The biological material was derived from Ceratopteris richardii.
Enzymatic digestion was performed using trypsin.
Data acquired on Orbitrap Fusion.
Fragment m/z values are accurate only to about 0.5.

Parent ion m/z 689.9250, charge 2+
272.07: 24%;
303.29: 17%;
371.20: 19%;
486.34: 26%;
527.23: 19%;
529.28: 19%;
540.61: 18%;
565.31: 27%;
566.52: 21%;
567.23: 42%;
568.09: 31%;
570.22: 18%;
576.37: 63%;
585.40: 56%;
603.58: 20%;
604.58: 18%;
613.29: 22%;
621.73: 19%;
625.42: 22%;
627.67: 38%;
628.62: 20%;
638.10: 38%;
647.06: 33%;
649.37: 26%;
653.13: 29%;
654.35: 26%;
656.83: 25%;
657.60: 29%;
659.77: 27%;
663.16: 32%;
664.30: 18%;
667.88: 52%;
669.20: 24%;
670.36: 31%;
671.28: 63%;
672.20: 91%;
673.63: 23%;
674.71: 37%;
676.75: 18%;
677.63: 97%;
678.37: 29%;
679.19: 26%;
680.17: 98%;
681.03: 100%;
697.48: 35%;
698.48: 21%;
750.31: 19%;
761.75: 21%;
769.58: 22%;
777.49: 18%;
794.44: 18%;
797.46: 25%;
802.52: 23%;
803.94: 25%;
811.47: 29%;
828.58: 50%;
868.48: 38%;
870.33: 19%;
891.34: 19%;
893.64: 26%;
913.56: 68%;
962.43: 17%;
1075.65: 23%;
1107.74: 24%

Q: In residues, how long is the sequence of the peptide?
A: 13 residues in total.

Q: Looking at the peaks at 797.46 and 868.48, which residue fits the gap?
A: The match is alanine (A): gap 71.02, residue mass 71.04.

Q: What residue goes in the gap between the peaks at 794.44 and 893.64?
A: A difference of 99.20 is observed; it matches valine (V), residue mass 99.07.

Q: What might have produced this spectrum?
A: ILNGLALVVDVPR 0.98

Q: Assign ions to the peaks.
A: y2 at 272.07 | y3 at 371.20 | y4 at 486.34 | b6-NH3 at 565.31 | y5 at 585.40 | b7-NH3 at 678.37 | precursor-H2O++ at 681.03 | b8-NH3 at 777.49 | b8 at 794.44 | y7 at 797.46 | y8 at 868.48 | b9 at 893.64 | b11 at 1107.74

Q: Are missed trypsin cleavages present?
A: No site was missed.

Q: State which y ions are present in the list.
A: y2, y3, y4, y5, y7 and y8.

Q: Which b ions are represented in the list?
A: b8, b9 and b11.

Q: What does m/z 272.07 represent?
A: What appears at m/z 272.07 is y2, namely the last 2 residues (PR), charge 1+.